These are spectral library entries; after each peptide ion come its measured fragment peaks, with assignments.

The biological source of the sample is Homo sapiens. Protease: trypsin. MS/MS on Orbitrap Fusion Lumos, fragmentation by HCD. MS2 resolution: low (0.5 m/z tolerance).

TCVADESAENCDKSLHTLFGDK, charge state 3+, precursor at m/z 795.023
129.1=0.308 y1-H2O
171.1=0.096
177.1=0.230 a2
205.1=0.340 b2
270.1=0.129
304.2=0.267 b3
466.2=0.126 y4
680.3=0.096 y6
714.4=0.106
721.6=0.120
739.4=0.116 y13++
755.1=0.111
757.2=0.214
789.2=0.181 parent-H2O+++
817.4=0.143 y7
839.6=0.180 y15++
840.5=0.103
883.2=0.393 y16++
884.1=0.284
938.5=0.103 y17-H2O++
939.5=0.134
947.8=0.352 y17++
948.5=0.122
967.7=0.097
983.8=0.181
984.5=0.092
1005.1=0.632 y18++
1006.1=0.266
1017.5=0.109 y9
1018.6=0.115
1019.7=0.179
1031.6=0.127 y19-H2O++
1032.5=0.208
1040.7=1.000 y19++
1041.5=0.386
1070.4=0.119
1071.2=0.928
1072.3=0.202
1090.2=0.196 y20++
1090.9=0.092
Est. probability: 0.99